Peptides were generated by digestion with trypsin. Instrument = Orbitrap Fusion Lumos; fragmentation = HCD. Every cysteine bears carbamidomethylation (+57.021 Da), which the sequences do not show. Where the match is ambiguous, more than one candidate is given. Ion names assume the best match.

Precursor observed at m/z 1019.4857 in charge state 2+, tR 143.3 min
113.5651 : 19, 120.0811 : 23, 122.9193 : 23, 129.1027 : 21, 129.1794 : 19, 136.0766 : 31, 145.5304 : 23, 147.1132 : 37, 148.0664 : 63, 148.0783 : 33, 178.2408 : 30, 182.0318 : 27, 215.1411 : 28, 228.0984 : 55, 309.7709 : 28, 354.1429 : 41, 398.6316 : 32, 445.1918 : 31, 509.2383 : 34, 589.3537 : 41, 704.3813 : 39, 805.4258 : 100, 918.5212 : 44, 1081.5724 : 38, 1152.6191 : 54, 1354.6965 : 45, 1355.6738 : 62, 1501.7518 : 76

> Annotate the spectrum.
F immonium 120.0811, y1-18 129.1027, Y immonium 136.0766, y1 147.1132, int IT 215.1411, b3-18 228.0984, int ITDD 445.1918, y5 589.3537, y6 704.3813, y7 805.4258, y8 918.5212, y9 1081.5724, y10 1152.6191, y12 1354.6965, y13 1501.7518

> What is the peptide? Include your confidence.
SSASGFFDSAYITDDLTIK, secure

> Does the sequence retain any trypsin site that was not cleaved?
The peptide contains none.

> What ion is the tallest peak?
m/z 805.4258 is assigned as y7, that is, the last 7 residues (TDDLTIK), charge 1+.

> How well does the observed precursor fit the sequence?
The mass error is -0.5 ppm, as the calculated m/z is 1019.4862.